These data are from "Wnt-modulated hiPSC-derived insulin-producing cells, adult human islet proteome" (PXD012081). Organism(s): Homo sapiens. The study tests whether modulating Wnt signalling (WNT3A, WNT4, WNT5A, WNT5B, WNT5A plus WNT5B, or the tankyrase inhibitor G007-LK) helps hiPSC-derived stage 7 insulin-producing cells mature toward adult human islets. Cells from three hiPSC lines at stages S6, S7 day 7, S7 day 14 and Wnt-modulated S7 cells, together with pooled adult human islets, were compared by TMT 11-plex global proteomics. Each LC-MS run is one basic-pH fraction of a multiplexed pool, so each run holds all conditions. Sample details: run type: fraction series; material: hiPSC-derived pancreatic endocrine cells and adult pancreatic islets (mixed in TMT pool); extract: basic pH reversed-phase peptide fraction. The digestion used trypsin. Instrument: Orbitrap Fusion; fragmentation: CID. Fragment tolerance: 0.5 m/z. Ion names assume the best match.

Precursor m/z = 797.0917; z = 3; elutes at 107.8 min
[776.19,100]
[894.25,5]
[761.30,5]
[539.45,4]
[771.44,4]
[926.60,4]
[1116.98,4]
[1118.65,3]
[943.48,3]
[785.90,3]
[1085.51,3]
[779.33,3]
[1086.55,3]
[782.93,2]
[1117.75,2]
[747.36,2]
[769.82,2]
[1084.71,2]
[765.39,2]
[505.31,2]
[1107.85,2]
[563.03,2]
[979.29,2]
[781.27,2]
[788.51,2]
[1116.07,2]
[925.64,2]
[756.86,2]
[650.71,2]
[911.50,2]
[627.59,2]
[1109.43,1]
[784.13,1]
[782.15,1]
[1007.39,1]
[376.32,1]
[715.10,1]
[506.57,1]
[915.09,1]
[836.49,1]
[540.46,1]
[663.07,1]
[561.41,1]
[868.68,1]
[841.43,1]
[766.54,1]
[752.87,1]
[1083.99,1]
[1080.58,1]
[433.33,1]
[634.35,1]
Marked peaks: 539.45 y2, 1118.65 b7-H2O, 747.36 b4, 765.39 y8^2+, 505.31 b2, 1107.85 y5-NH3, 540.46 y2 M+1
Possible identities:
1. [TMT6plex]-C[Carbamidomethyl]DEILM[Oxidation]EEIK[TMT6plex]DYK[TMT6plex] [high]
Modifications: a TMT 6/10/11-plex tag on the N-terminus, carbamidomethylation on C1, oxidation on M6, a TMT 6/10/11-plex tag on K10 and a TMT 6/10/11-plex tag on K13
Elemental formula: C96[13C]12H176N19[15N]3O33S2
Share of listed intensity explained: 8%
Cleavages seen: 4 of 12
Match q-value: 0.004
Species: Homo sapiens
Neutral mass: 2388.253 Da
Order taken from the database: C1-D2, E3-I4, M6-D11, Y12-K13